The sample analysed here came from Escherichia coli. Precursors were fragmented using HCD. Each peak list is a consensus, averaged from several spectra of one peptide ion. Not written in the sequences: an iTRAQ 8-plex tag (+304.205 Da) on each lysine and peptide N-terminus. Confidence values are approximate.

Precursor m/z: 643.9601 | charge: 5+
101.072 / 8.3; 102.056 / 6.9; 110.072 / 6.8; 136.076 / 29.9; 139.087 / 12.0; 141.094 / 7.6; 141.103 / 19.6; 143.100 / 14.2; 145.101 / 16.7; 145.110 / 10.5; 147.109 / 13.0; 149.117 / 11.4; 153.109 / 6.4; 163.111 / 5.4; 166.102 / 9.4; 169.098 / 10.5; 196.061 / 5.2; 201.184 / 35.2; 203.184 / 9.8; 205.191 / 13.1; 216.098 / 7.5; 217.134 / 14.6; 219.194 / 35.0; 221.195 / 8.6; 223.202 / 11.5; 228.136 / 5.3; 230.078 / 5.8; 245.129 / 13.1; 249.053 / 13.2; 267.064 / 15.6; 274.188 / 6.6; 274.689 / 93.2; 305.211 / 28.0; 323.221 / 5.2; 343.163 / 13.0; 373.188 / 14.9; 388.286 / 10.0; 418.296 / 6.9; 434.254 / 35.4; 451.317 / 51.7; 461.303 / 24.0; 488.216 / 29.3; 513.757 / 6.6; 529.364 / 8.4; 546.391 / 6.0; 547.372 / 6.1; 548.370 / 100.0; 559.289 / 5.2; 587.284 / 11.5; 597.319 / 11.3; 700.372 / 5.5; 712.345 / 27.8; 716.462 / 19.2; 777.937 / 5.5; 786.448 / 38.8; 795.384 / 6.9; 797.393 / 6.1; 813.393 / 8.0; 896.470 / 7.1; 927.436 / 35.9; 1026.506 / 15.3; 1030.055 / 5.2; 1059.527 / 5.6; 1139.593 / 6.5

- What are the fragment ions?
  451.32 (y1 +K) | 548.37 (y2 +P) | 274.69 (y2(2+)) | 716.46 (y4 +PA) | 434.25 (b1 +E) | 597.32 (b2 +Y) | 712.35 (b3 +D) | 813.39 (b4 +T) | 927.44 (b5 +N) | 1026.51 (b6 +V) | 1139.59 (b7 +L) | 786.45 (b8(2+) +K) | 1030.06 (b12(2+)) | 795.38 (b4-18) | 777.94 (b8-17(2+)) | 141.10 (internal PA-28) | 169.10 (internal PA) | 216.10 (internal TN) | 217.13 (internal PF-28) | 228.14 (internal LN) | 230.08 (internal ND) | 245.13 (internal PF) | 343.16 (internal QDV) | 373.19 (internal PFQ) | 488.22 (internal PFQD) | 546.39 (internal LK) | 587.28 (internal PFQDV) | 700.37 (internal PFQDVL) | 101.07 (immonium Q) | 102.06 (immonium E) | 136.08 (immonium Y) | 305.21 (tag ion)

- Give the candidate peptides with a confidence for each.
  EYDTNVLKPFQDVLNDPAPK - high, 99%

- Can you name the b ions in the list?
  b1, b2, b3, b4, b5, b6, b7, b8 and b12.